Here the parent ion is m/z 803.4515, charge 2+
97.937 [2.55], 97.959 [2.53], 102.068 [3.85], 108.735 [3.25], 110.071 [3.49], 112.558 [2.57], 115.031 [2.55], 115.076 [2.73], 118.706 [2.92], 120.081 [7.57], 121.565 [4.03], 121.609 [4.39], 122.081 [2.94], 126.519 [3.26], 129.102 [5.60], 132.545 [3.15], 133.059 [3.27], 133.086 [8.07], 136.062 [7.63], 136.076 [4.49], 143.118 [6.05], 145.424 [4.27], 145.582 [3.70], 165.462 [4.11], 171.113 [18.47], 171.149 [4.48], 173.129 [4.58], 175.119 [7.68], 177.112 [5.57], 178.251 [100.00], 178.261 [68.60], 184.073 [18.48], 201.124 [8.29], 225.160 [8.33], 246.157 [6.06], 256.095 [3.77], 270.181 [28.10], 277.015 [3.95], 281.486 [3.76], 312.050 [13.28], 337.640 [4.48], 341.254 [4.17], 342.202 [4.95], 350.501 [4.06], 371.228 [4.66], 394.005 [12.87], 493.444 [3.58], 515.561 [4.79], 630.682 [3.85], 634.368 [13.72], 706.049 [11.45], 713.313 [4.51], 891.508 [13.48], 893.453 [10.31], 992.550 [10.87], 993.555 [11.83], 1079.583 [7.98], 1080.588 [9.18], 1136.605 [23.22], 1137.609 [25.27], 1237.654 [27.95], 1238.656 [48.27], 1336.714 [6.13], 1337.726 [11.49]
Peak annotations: 120.081 immonium F, 143.118 a2, 171.113 b2, 175.119 y1, 246.157 y2, 270.181 b3, 371.228 internal AVVT, 634.368 y6, 891.508 y9, 992.550 y10, 993.555 y10 13C, 1079.583 y11, 1080.588 y11 13C, 1136.605 y12, 1137.609 y12 13C, 1237.654 y13, 1336.714 y14
Match: VAVVTGSTSGIGFAIAR (0.99)
Modified residues: none
Chemical formula: C71H120N20O22
Precursor error: -0.1 ppm
Intensity explained: 33%
Backbone bonds with an ion: 10 of 16
Observed mass: 1604.888 Da
Order not shown by the fragments: V1-A2, S9-I11, G12-I15

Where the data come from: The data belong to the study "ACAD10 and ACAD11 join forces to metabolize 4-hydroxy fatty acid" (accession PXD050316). The sample under study is from Homo sapiens. Sample conditions: material: cell lysate affinity pull-down; extract: anti-HA pull-down. Proteins were digested with trypsin. Run on Orbitrap Fusion Lumos, fragmented with HCD.